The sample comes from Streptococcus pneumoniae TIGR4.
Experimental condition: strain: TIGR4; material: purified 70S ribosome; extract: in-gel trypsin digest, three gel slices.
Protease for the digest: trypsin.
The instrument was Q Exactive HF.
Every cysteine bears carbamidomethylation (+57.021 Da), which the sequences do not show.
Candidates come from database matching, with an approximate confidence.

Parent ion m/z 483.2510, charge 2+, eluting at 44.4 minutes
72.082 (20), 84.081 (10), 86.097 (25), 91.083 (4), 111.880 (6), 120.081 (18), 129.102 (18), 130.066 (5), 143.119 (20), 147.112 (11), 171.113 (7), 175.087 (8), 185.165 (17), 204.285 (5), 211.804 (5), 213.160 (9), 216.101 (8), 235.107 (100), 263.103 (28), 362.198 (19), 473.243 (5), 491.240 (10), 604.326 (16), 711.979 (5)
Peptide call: DFVIESQK [99%]
Precursor error: +0.9 ppm; Bonds covered: 5 of 7; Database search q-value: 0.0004; Protein match: ABC transporter, substrate-binding protein (SP_2197, A0A0H2US66); Residues: 279-286; Organism: Streptococcus pneumoniae; Neutral mass: 964.487 Da
Peak assignments:
m/z 147.112: y1
m/z 362.198: y3
m/z 491.240: y4
m/z 604.326: y5
m/z 263.103: b2
m/z 129.102: y1-H2O
m/z 473.243: y4-H2O
m/z 235.107: a2
m/z 185.165: internal VI-CO
m/z 213.160: internal VI
m/z 72.082: immonium V
m/z 84.081: immonium K-NH3
m/z 86.097: immonium L/I
m/z 120.081: immonium F